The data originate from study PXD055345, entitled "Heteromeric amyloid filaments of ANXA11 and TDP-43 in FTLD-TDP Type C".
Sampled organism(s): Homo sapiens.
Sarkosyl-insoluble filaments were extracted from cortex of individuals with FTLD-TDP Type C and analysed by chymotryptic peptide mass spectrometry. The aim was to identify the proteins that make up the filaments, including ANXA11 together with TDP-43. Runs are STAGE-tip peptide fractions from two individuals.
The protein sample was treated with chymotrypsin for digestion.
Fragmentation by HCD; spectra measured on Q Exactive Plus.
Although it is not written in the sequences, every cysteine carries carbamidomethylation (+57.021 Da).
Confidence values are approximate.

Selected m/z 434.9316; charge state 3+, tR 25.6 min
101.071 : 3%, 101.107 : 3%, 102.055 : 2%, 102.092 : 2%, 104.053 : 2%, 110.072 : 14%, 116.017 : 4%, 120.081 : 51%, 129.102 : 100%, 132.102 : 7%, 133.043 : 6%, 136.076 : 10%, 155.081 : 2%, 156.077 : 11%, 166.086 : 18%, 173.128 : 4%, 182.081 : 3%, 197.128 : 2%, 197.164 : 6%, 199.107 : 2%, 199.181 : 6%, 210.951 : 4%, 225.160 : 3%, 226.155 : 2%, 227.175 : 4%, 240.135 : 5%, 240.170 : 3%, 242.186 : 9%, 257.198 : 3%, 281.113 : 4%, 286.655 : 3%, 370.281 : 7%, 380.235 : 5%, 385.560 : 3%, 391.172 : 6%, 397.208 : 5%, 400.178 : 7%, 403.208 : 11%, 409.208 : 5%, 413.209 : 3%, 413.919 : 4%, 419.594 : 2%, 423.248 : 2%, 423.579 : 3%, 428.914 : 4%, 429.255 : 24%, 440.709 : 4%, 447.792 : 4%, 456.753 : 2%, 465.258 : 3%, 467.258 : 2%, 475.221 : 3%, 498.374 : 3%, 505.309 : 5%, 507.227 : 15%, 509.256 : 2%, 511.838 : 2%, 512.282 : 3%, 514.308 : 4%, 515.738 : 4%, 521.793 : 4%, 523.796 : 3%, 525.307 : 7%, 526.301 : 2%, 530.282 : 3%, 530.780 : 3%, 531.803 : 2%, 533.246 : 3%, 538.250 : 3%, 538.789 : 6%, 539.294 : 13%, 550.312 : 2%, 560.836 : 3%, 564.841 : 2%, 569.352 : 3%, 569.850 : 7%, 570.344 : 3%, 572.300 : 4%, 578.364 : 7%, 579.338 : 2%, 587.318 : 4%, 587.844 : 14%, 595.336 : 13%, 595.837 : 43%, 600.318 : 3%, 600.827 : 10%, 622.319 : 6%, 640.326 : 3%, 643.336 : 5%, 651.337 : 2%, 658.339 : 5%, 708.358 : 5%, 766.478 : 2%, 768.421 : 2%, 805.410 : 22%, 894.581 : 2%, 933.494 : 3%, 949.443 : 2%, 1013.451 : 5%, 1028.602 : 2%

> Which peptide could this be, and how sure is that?
KKLKPGLEKDF - confident

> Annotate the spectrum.
129.102 [b2^2+], 120.081 [F immonium], 429.255 [p-NH3^3+], 805.410 [y7], 166.086 [y1], 587.844 [y10^2+], 403.208 [y7^2+], 242.186 [internal KL], 525.307 [internal PGLEK], 370.281 [b3], 708.358 [y6], 397.208 [internal PGLE], 409.208 [y3], 281.113 [y2], 447.792 [b8^2+], 640.326 [internal PGLEKD], 240.170 [b2-NH3], 933.494 [y8], 257.198 [b2], 560.836 [b10-NH3^2+], 538.250 [y4], 569.352 [b10^2+], 523.796 [y9^2+], 498.374 [b4], 101.107 [a1], 467.258 [y8^2+], 102.055 [E immonium], 651.337 [y5], 511.838 [b9^2+], 579.338 [y10-NH3^2+], 894.581 [b8], 155.081 [internal PG], 226.155 [internal KP]